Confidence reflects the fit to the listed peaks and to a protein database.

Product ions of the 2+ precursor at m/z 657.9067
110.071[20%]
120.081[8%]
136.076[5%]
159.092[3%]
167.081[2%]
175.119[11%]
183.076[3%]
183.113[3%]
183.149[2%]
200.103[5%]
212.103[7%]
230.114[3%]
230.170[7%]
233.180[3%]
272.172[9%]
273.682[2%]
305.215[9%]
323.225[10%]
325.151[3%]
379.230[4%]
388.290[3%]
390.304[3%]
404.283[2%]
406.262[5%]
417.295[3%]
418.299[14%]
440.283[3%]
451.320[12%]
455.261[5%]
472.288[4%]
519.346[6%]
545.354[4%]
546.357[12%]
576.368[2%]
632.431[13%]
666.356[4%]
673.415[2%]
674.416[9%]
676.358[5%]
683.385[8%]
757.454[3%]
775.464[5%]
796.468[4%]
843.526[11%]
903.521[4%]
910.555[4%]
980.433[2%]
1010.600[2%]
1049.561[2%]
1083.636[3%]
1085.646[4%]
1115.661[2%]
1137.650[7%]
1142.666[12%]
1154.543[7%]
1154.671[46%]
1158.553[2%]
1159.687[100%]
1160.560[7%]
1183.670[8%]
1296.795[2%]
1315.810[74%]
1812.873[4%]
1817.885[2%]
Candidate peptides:
1. [+304.2071]-TILPNPLSR (90%)
Elemental formula: C53[13C]7H104N14[15N]2O16
Calculated monoisotopic mass: 1313.7992 Da
Share of listed intensity explained: 14%
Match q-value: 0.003
Taxon: Rattus norvegicus
Precursor neutral mass: 1313.799 Da
Order not fixed by the main ion series: P4-N5, P6-S8
Annotation: 175.119: y(1), 472.288: y(4), 683.385: y(6), 796.468: y(7), 406.262: b(1), 519.346: b(2), 632.431: b(3), 843.526: b(5), 455.261: y(4)-NH3, 666.356: y(6)-NH3, 305.215: cleaved tag

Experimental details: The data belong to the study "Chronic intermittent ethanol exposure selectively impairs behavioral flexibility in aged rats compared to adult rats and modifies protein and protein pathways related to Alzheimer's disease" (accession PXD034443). The origin of the sample is Rattus norvegicus. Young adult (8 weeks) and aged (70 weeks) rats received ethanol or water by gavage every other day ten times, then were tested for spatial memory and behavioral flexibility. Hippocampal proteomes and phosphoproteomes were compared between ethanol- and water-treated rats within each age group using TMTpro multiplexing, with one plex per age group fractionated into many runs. Conditions of this sample: material: hippocampus; time: young adult (8 weeks old at start); tmt mix: ethanol gavage and water gavage rats; fraction: 16. Proteolysis was carried out with trypsin. Tandem mass spectra were obtained on Q Exactive HF.